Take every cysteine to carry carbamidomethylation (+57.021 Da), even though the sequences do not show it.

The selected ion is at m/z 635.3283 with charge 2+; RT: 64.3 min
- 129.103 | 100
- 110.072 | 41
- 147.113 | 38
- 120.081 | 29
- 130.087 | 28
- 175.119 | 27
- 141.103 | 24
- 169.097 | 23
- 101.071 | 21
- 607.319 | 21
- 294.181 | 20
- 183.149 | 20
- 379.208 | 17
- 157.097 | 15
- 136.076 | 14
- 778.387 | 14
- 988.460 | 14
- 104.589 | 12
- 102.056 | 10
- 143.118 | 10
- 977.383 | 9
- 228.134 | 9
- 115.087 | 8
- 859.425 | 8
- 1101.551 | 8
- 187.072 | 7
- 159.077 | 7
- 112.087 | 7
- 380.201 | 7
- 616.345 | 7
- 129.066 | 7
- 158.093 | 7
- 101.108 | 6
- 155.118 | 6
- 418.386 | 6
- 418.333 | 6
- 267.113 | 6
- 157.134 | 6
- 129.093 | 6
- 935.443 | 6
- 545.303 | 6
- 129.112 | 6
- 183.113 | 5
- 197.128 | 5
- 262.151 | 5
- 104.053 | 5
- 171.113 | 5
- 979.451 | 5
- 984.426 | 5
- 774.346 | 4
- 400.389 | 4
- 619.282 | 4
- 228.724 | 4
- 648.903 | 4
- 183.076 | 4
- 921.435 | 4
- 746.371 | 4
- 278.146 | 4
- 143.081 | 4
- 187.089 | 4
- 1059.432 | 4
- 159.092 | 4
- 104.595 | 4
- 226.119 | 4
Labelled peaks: y1-H2O at 129.103; y1 at 147.113; y1-NH3 at 130.087; a2 at 141.103; b2 at 169.097; y9 at 988.460; immonium E at 102.056; y8 at 859.425; y10 at 1101.551; y6 at 616.345; immonium K at 101.108; y5 at 545.303
First choice: APIENEANNGLK
Estimated probability: 99%
Molecular formula: C53H88N16O20; Cleavages seen: 6 of 11; From protein: Peptidyl-prolyl cis-trans isomerase (L490_1506, A0ABR4RAL3); Position in protein: 115-126; Organism: Bordetella bronchiseptica; Residues the ladder does not order: A1-P2, N5-E6, N8-L11

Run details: In terms of species, the sample is from Bordetella bronchiseptica. The sample: material: cells; medium: Stainer-Scholte medium. Proteolysis was carried out with trypsin. Measured on Q Exactive.